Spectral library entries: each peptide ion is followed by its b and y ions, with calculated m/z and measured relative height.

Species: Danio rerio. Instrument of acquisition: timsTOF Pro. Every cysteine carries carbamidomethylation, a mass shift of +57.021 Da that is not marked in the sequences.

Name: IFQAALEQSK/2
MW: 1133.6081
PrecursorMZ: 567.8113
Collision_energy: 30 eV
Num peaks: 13
234.145 29 y(2)
261.160 36 b(2)
362.203 53 y(3)
389.218 80 b(3)
460.255 38 b(4)
491.246 96 y(4)
531.293 23 b(5)
604.330 100 y(5)
644.377 11 b(6)
675.367 83 y(6)
746.404 95 y(7)
874.463 36 y(8)
1021.531 44 y(9)

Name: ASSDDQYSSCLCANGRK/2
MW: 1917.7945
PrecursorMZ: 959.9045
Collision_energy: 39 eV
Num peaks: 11
360.235 26 y(3)
361.135 64 b(4)
474.278 92 y(4)
476.162 38 b(5)
545.315 43 y(5)
604.221 100 b(6)
705.346 19 y(6)
767.284 21 b(7)
978.461 21 y(8)
1065.493 51 y(9)
1152.525 64 y(10)

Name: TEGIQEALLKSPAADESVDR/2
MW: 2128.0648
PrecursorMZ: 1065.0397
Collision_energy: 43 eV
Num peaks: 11
288.119 52 b(3)
476.246 33 y(4)
529.262 53 b(5)
605.289 91 y(5)
658.304 56 b(6)
729.341 100 b(7)
791.353 13 y(7)
842.425 28 b(8)
959.443 23 y(9)
1046.475 10 y(10)
1174.570 24 y(11)

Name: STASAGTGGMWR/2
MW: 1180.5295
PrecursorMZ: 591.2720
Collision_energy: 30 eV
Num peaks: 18
260.124 10 b(3)
347.156 14 b(4)
361.198 10 y(2)
418.193 52 b(5)
475.215 7 b(6)
492.239 15 y(3)
549.260 15 y(4)
576.262 7 b(7)
606.282 100 y(5)
633.284 7 b(8)
690.305 10 b(9)
707.329 29 y(6)
764.351 80 y(7)
821.346 13 b(10)
835.388 31 y(8)
922.420 28 y(9)
993.457 15 y(10)
1007.425 3 b(11)

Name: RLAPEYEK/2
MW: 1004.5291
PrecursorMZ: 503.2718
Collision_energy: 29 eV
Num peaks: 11
270.192 22 b(2)
276.155 88 y(2)
341.230 66 b(3)
438.282 54 b(4)
439.219 41 y(3)
567.325 100 b(5)
568.261 32 y(4)
665.314 59 y(5)
730.388 96 b(6)
849.435 14 y(7)
859.431 53 b(7)

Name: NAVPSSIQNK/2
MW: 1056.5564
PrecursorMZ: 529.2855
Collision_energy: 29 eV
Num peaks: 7
285.156 43 b(3)
389.214 81 y(3)
556.273 100 b(6)
589.330 24 y(5)
676.362 52 y(6)
773.415 80 y(7)
872.484 56 y(8)

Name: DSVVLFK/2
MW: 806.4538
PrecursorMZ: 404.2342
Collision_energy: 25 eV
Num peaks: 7
294.181 37 y(2)
302.135 27 b(3)
401.203 20 b(4)
407.265 65 y(3)
506.334 100 y(4)
605.402 30 y(5)
692.434 23 y(6)

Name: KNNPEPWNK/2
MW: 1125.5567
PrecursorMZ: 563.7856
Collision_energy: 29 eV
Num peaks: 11
243.145 43 b(2)
261.156 10 y(2)
357.188 23 b(3)
544.288 55 y(4)
583.283 55 b(5)
673.330 45 y(5)
770.383 100 y(6)
866.416 25 b(7)
884.426 27 y(7)
980.458 10 b(8)
998.469 26 y(8)

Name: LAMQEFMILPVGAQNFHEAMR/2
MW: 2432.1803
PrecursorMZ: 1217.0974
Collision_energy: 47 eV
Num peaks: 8
377.197 67 y(3)
444.228 73 b(4)
506.239 62 y(4)
573.270 38 b(5)
643.298 83 y(5)
720.339 30 b(6)
851.379 100 b(7)
964.463 22 b(8)

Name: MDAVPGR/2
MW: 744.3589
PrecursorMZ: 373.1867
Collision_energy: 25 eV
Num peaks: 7
232.140 3 y(2)
247.075 27 b(2)
318.112 21 b(3)
329.193 69 y(3)
428.262 35 y(4)
499.299 100 y(5)
614.326 85 y(6)

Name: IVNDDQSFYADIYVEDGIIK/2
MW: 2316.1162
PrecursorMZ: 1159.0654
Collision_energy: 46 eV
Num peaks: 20
327.203 100 b(3)
373.281 88 y(3)
430.302 42 y(4)
442.230 20 b(4)
545.329 18 y(5)
557.257 60 b(5)
674.372 56 y(6)
685.315 40 b(6)
772.347 36 b(7)
773.440 36 y(7)
919.416 90 b(8)
936.504 46 y(8)
1049.588 24 y(9)
1082.479 18 b(9)
1153.516 24 b(10)
1164.615 22 y(10)
1235.652 40 y(11)
1381.627 22 b(12)
1398.715 46 y(12)
1545.784 86 y(13)

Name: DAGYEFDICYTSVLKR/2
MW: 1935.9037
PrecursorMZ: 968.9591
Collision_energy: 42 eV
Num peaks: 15
244.093 45 b(3)
303.214 64 y(2)
407.156 60 b(4)
416.298 18 y(3)
536.199 100 b(5)
602.398 40 y(5)
683.267 18 b(6)
703.446 69 y(6)
798.294 80 b(7)
866.509 35 y(7)
911.378 16 b(8)
1026.540 45 y(8)
1139.624 36 y(9)
1254.651 16 y(10)
1401.719 71 y(11)